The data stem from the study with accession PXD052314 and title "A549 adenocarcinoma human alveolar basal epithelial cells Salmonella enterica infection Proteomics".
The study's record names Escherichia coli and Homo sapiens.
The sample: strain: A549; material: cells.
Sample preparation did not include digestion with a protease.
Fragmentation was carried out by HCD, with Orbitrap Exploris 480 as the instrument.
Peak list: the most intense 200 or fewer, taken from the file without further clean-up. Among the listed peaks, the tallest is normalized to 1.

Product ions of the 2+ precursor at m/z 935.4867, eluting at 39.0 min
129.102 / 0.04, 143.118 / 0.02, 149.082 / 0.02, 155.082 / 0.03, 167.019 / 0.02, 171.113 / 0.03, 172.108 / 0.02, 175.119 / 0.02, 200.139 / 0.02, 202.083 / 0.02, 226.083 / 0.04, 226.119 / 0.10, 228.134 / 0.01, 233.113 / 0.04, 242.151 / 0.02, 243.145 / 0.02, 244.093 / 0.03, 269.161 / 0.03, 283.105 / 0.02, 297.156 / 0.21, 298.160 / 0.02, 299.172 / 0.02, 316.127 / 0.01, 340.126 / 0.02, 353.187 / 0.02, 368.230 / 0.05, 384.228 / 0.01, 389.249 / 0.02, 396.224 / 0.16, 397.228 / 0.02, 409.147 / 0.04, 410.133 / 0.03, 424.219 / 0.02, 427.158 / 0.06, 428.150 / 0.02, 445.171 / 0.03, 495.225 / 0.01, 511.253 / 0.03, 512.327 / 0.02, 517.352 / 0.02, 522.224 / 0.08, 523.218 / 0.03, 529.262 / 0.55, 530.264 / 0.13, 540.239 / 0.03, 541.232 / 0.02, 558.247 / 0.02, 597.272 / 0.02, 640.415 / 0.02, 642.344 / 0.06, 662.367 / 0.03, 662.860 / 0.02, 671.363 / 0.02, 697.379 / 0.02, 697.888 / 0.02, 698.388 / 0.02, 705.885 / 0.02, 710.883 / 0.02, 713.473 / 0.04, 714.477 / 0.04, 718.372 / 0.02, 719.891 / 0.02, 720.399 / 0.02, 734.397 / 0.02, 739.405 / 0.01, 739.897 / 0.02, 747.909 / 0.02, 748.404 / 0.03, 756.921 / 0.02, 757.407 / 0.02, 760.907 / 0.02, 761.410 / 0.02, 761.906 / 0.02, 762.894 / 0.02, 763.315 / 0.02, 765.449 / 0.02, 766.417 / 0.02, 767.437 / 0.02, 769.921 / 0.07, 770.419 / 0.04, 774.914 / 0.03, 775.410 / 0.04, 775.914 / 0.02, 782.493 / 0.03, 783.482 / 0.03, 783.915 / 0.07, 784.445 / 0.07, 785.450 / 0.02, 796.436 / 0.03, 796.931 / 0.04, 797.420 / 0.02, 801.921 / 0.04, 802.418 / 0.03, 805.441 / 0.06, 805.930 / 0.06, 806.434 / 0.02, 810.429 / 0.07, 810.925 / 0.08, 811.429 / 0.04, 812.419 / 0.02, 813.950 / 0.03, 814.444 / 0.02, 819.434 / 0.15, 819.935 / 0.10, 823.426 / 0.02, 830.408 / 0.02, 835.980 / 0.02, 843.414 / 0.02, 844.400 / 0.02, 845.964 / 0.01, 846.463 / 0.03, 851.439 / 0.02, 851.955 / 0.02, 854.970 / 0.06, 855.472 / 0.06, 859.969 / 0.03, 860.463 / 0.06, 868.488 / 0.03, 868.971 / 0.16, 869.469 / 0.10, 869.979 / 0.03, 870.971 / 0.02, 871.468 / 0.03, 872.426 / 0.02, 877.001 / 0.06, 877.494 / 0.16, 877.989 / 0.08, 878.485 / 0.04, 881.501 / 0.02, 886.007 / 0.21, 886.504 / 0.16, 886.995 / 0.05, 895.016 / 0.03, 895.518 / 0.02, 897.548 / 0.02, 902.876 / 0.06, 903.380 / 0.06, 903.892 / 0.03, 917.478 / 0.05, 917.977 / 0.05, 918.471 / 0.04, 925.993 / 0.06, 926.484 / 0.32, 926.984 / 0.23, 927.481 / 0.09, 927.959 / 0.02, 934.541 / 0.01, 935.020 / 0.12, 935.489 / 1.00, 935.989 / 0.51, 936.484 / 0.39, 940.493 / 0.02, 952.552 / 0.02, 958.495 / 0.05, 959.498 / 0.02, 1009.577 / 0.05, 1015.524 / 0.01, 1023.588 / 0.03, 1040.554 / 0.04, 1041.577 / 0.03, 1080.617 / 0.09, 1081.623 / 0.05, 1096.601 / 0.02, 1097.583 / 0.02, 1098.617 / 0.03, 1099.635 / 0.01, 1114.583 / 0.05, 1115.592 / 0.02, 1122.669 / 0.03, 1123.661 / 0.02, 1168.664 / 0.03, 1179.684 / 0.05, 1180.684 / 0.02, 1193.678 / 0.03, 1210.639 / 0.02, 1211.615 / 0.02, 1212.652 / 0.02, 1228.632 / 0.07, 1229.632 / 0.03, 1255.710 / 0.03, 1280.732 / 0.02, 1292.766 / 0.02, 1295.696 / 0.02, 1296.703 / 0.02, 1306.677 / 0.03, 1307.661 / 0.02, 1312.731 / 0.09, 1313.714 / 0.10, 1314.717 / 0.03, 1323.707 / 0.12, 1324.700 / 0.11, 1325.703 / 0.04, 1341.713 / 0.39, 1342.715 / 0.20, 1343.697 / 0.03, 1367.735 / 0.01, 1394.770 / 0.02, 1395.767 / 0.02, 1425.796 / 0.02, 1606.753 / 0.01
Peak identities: y2 +VD 233.113, y6 529.262, y7 +L 642.344, y11 1040.554, y12 +K 1168.664, y13 +S 1255.710, y14 +G 1312.731, y15 +L 1425.796, y16++ +S 756.921, y18++ +GG 813.950, y19++ +N 870.971, b2 +EN 244.093, b5 +GGS 445.171, b6 +L 558.247, b9 +GSK 830.408, b10 +K 958.495, b11 +G 1015.524, b12 +V 1114.583, b13 +N 1228.632, b14 +L 1341.713, b14++ 671.363, b15++ +P 719.891, b16++ +G 748.404, b17++ +A 783.915, b18++ +A 819.434, b19++ +V 868.971, y6-H2O 511.253, y14-NH3 1295.696, y16-H2O++ 747.909, y18-NH3++ 805.441, b2-H2O 226.083, b3-H2O 283.105, b4-H2O 340.126, b5-H2O 427.158, b5-NH3 428.150, b6-H2O 540.239, b6-NH3 541.232, b7-H2O 597.272, b10-H2O 940.493, b12-NH3 1097.583, b13-H2O 1210.639, b13-NH3 1211.615, b14-H2O 1323.707, b14-H2O++ 662.367, b14-NH3++ 662.860, b15-H2O++ 710.883, b16-H2O++ 739.405, b16-NH3++ 739.897, b17-H2O++ 774.914, b17-NH3++ 775.410, b18-H2O++ 810.429, b18-NH3++ 810.925, b19-H2O++ 859.969, b19-NH3++ 860.463, a14 1313.714, parent-H2O++ 926.484, parent++ 935.489, LG-CO internal 143.118, PG internal 155.082, LG internal 171.113, NL-CO internal 200.139, GGS internal 202.083, PGA internal 226.119, NL internal 228.134, AAV internal 242.151, PGAA internal 297.156, GAAV internal 299.172, NGGS internal 316.127, GVNL internal 384.228, PGAAV internal 396.224, PGAA internal isotope 298.160, PGAAV internal isotope 397.228, y6 isotope 530.264, b15++ isotope 720.399, b17-NH3++ isotope 775.914, b18-NH3++ isotope 811.429, b18++ isotope 819.935, b19++ isotope 869.469, y19++ isotope 871.468, parent-H2O++ isotope 926.984, parent-H2O++ 2nd isotope 927.481, parent++ isotope 935.989, parent++ 2nd isotope 936.484, b10 isotope 959.498, b12 isotope 1115.592, b13 isotope 1229.632, y14-NH3 isotope 1296.703, a14 isotope 1314.717, b14-H2O isotope 1324.700, b14-H2O 2nd isotope 1325.703, b14 isotope 1342.715
Suggested sequence: ENGGSLGSKKGVNLPGAAVD
Probability correct: 99%
Error: -0.2 ppm; Intensity explained: 66%; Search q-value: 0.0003; From protein: Pyruvate kinase PKM (PKM, P14618); Stretches of unproven order: none